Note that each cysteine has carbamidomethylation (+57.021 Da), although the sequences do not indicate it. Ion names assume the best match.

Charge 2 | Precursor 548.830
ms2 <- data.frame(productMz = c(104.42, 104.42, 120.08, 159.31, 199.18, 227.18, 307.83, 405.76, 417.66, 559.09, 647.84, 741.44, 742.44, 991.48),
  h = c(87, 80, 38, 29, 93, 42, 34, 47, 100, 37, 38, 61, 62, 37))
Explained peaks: {"y6": 741.44, "b2 +LI": 227.18, "a2": 199.18}
Candidate sequences:
#1 LIEPIVAWR, 0.90
Calculated monoisotopic mass: 1095.6441 Da
Protein: Amidohydrolase (L490_3992, A0ABR4RAA1)
Organism: Bordetella bronchiseptica
Neutral mass: 1095.645 Da

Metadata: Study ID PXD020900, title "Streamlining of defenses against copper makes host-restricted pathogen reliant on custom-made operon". This one is from Bordetella bronchiseptica. Sample details: material: cells; medium: Stainer-Scholte medium. Peptides were produced with trypsin as the protease. The measurements were made on Q Exactive.